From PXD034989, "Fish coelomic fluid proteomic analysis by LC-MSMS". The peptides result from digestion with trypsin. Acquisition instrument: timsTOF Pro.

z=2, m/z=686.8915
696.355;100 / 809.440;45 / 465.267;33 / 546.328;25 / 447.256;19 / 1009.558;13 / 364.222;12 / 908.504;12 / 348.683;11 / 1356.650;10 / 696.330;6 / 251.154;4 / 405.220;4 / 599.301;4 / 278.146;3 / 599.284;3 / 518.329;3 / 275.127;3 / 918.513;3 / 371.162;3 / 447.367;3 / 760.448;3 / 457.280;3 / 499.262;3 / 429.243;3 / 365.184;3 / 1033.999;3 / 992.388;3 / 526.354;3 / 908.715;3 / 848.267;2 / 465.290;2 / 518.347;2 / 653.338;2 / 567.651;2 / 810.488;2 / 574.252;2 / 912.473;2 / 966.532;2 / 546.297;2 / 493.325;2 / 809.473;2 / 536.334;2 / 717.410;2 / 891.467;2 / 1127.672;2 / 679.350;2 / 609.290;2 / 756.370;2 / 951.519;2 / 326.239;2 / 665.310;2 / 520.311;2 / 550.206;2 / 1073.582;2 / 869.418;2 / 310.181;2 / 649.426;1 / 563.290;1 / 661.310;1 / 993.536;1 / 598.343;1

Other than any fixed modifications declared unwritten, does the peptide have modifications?
Nope.

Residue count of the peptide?
11 residues.

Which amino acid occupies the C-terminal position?
Residue: arginine (R).

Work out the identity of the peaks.
y4 599.301, y5 696.355, y5(2+) 348.683, y6 809.440, y6(2+) 405.220, y7 908.504, y8 1009.558, b2 251.154, b4 465.290, y7-NH3 891.467

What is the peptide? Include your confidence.
- HLLTVIPTWHR 98%

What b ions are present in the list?
b2 and b4.